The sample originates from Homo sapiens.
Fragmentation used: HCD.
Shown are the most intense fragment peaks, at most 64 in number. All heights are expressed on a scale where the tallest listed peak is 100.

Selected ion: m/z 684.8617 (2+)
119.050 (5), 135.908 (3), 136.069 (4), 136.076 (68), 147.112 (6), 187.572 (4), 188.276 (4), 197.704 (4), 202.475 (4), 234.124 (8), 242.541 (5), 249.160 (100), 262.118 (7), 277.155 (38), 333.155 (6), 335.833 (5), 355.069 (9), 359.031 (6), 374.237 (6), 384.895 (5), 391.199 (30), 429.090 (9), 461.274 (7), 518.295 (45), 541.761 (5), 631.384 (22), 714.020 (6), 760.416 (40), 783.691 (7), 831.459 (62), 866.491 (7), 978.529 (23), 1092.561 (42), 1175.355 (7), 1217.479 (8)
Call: YLNFAEIGSNIK [very strong, 99%]
Elemental formula: C63H97N15O19; Precursor error: +0.2 ppm; Bond coverage: 9 of 11; Protein match: Vacuolar protein sorting-associated protein 45 (VPS45, Q9NRW7); Residues: 277-288; Order not fixed by the main ion series: Y1-L2, N10-I11
Interpreted peaks: 136.076: immonium Y | 147.112: y(1) | 234.124: int. NF-CO | 249.160: a(2) | 262.118: int. NF | 277.155: b(2) | 333.155: int. NFA | 374.237: y(3) | 391.199: b(3) | 461.274: y(4) | 518.295: y(5) | 631.384: y(6) | 760.416: y(7) | 831.459: y(8) | 978.529: y(9) | 1092.561: y(10)